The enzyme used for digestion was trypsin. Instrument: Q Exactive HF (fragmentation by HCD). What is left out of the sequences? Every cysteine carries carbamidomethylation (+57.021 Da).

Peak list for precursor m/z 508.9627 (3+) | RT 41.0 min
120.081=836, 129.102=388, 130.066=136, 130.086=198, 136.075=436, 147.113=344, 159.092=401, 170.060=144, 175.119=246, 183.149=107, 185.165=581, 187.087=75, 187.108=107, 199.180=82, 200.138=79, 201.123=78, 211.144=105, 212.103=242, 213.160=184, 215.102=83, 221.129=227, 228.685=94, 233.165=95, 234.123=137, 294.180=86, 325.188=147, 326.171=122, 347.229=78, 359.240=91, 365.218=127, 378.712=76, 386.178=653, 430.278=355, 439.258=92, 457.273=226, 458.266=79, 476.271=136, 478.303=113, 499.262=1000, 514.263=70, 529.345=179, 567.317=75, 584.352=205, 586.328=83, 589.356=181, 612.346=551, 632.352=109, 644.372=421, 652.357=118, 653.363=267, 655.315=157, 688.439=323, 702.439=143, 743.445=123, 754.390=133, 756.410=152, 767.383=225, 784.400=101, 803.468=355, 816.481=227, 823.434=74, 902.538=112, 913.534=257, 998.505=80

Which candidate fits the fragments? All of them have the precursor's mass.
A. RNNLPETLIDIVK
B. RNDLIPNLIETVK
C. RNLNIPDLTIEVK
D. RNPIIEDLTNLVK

It is B, RNDLIPNLIETVK. How many b and y ions does each candidate match? 1 for A, 12 for B, 4 for C and 2 for D.

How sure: 99%
Peak identities: 129.102 is y1-H2O | 130.086 is y1-NH3 | 147.113 is y1 | 325.188 is internal IPN | 347.229 is y3 | 386.178 is b3 | 439.258 is internal DLIP | 457.273 is y8++ | 476.271 is y4 | 499.262 is b4 | 567.317 is internal PNLIE | 584.352 is a5 | 589.356 is y5 | 612.346 is b5 | 702.439 is y6 | 816.481 is y7 | 823.434 is b7 | 913.534 is y8